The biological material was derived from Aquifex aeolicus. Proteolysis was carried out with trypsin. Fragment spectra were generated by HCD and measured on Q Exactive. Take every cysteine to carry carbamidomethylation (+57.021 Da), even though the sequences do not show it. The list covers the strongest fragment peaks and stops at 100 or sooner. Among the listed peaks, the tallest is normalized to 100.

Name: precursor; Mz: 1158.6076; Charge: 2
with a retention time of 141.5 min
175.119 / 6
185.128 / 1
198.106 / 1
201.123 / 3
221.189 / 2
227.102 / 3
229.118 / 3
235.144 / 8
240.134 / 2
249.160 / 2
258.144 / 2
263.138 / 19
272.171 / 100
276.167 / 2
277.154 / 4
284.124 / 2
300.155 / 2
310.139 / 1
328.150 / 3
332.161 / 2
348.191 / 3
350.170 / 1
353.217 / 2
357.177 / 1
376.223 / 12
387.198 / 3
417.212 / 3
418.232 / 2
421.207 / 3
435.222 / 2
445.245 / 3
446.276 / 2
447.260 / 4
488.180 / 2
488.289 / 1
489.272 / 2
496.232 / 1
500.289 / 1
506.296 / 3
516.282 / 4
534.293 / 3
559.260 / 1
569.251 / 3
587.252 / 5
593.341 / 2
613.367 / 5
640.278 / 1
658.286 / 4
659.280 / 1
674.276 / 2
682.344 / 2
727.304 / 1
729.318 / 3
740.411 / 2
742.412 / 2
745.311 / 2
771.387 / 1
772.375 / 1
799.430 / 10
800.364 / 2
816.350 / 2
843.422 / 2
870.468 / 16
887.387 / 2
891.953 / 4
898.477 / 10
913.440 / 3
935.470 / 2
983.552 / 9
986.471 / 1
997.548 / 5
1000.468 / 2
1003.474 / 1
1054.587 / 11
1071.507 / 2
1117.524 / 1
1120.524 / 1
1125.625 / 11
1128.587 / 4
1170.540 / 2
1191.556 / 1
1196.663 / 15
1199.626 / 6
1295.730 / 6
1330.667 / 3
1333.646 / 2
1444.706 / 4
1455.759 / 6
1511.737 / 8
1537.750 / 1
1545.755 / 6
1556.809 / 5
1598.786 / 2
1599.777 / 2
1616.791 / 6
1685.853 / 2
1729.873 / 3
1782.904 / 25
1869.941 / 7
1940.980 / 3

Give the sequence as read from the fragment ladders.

The neutral mass calculated from the precursor m/z 1158.6076 and charge 2+ is 2315.201 Da.

The y series goes from the C-terminus, and its starting value is water plus a proton (19.018):
y1 175.119: +156.101 = R
y2 272.171: +97.052 = P
y3 387.198: +115.027 = D
y5 613.367: +226.169 = possibly L/I + L/I
y6 742.412: +129.045 = E
y7 799.430: +57.018 = G
y8 870.468: +71.038 = A
y9 983.552: +113.084 = L/I
y10 1054.587: +71.035 = A
y11 1125.625: +71.038 = A
y12 1196.663: +71.038 = A
y13 1295.730: +99.067 = V
y14 1455.759: +160.029 = C(+57.02)
y15 1556.809: +101.050 = T
y16 1685.853: +129.044 = E
y17 1782.904: +97.051 = P
y18 1869.941: +87.037 = S
y19 1940.980: +71.039 = A
Subtracting the last y ion from MH+: 375.23 = an open gap

Start at 1.007 (a proton) and follow the b series from the N-terminus:
b2 263.138: +262.131 = perhaps V + Y (order unknown)
b3 376.223: +113.085 = L/I
b4 447.260: +71.037 = A
b5 534.293: +87.033 = S
b 1120.524: +586.231 = an open gap
b 1333.646: +213.122 = perhaps G + R, or N + V (order unknown)

That gives [gap 262.131]LASPETCVAAALAGE[gap 226.169]DPR; these steps do not settle the rest. Any L could be I.

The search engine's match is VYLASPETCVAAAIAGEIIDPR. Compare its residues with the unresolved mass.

Gap 262.131 -> VY (262.132)
Gap 226.169 -> II (226.168)
The peptide's calculated mass is 2315.183 Da.

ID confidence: 90%
Peak labels: 175.119 = y1+; 185.128 = internal-LA; 201.123 = internal-ID-CO; 227.102 = internal-PE; 229.118 = internal-ID; 235.144 = a2+; 249.160 = internal-YL-CO; 263.138 = b2+; 272.171 = y2+; 277.154 = internal-YL; 300.155 = internal-GEI; 310.139 = internal-PET-H2O; 328.150 = internal-PET; 348.191 = internal-YLA; 376.223 = b3+; 387.198 = y3+; 435.222 = internal-YLAS; 447.260 = b4+; 488.180 = internal-PETC; 506.296 = a5+; 516.282 = b5-H2O+; 534.293 = b5+; 587.252 = internal-PETCV; 613.367 = y5+; 658.286 = internal-PETCVA; 742.412 = y6+; 799.430 = y7+; 843.422 = y16++; 870.468 = y8+; 891.953 = y17++; 935.470 = y18++; 983.552 = y9+; 1054.587 = y10+; 1120.524 = b10+; 1125.625 = y11+; 1196.663 = y12+; 1295.730 = y13+; 1333.646 = b13+; 1455.759 = y14+; 1556.809 = y15+; 1685.853 = y16+; 1782.904 = y17+; 1869.941 = y18+; 1940.980 = y19+